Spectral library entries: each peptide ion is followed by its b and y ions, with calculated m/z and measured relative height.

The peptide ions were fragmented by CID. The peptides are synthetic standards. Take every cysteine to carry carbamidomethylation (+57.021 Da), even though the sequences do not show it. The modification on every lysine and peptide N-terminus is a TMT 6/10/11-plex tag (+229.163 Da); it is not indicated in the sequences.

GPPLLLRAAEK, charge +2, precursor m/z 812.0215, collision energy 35
287.1917(10) "b1"; 376.2757(32) "y1"
384.2444(2) "b2"; 458.7925(1) "y6++"
488.8289(2) "b7++"; 505.3183(6) "y2"
515.3345(2) "y7++"; 524.3475(5) "b8++"
559.8660(3) "b9++"; 576.3555(6) "y3"
594.3813(8) "b4"; 620.4030(2) "y9++"
624.3873(37) "b10++"; 647.3926(19) "y4"
668.9293(69) "y10++"; 707.4653(14) "b5"
803.4937(100) "y5"; 820.5494(6) "b6"
916.5778(8) "y6"; 976.6505(10) "b7"
1029.6617(7) "y7"; 1047.6876(2) "b8"
1118.7247(4) "b9"; 1142.7458(1) "y8"
1239.7986(6) "y9"; 1247.7673(31) "b10"
1336.8514(22) "y10"

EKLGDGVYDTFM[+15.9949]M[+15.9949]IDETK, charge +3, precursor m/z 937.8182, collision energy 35
359.2128(3) "b1"; 376.2757(9) "y1"
443.7917(3) "b4++"; 477.3234(8) "y2"
501.3052(44) "b5++"; 529.8160(4) "b6++"
564.7775(7) "y7++"; 579.3502(7) "b7++"
606.3660(15) "y3"; 638.3118(3) "y8++"
660.8818(9) "b8++"; 688.8356(1) "y9++"
716.4707(3) "b2"; 718.3953(47) "b9++"
721.3929(24) "y4"; 746.3491(3) "y10++"
768.9191(12) "b10++"; 827.8807(3) "y11++"
829.5547(5) "b3"; 834.4770(20) "y5"
842.4534(16) "b11++"; 877.4149(4) "y12++"
886.5762(5) "b4"; 905.9257(100) "y13++"
915.9711(100) "b12++"; 981.5124(5) "y6"
989.4888(13) "b13++"; 1001.6031(9) "b5"
1046.0308(7) "b14++"; 1058.6246(1) "b6"
1103.5442(12) "b15++"; 1128.5479(5) "y7"
1157.6930(5) "b7"; 1168.0656(4) "b16++"
1218.5894(5) "b17++"; 1227.1208(1) "y17++"
1275.6162(3) "y8"; 1320.7563(5) "b8"
1376.6639(5) "y9"; 1435.7833(5) "b9"
1683.8994(3) "b11"; 1810.8441(4) "y13"

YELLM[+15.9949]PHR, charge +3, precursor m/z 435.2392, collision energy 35
175.1190(5) "y1"; 205.1190(9) "y3++"
278.6367(7) "y4++"; 312.1779(4) "y2"
335.1787(5) "y5++"; 391.7207(9) "y6++"
393.2336(1) "b1"; 409.2306(100) "y3"
522.2761(15) "b2"; 556.2661(28) "y4"
565.2993(4) "b7++"; 635.3602(47) "b3"
669.3501(3) "y5"; 748.4443(38) "b4"
895.4797(4) "b5"